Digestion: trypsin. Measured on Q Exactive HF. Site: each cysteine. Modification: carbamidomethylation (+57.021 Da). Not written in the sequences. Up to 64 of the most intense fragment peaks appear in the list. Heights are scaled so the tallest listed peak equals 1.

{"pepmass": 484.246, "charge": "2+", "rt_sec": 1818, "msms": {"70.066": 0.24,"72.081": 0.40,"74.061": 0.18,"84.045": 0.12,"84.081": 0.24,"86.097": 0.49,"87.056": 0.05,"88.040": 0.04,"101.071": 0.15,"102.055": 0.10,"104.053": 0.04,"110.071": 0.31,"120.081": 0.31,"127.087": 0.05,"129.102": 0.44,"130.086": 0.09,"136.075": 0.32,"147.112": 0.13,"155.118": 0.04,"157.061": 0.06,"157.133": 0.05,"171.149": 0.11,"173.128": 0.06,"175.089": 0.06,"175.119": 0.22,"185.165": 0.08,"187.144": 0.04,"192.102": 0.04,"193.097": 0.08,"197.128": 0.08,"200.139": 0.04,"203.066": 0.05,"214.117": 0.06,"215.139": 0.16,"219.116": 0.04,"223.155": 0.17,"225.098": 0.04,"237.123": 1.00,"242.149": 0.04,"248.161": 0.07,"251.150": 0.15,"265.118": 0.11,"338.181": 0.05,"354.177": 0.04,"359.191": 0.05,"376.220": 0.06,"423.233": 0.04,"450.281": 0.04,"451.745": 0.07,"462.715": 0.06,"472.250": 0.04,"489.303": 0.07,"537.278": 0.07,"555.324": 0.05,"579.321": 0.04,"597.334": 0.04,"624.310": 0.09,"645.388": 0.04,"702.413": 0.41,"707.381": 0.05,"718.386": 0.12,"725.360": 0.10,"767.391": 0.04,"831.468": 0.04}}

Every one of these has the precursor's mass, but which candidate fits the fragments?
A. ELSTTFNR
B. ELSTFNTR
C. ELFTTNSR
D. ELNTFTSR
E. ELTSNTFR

It is E, ELTSNTFR. In terms of matched b and y ions, the counts are 3 for A, 3 for B, 2 for C, 2 for D and 5 for E.

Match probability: 99%
Peak annotations: 86.097 = immonium L/I, 120.081 = immonium F, 175.119 = y1, 74.061 = immonium T, 215.139 = a2, 84.045 = immonium E-H2O, 725.360 = y6, 102.055 = a1, 624.310 = y5, 537.278 = y4, 87.056 = immonium N, 423.233 = y3, 354.177 = y6-H2O^2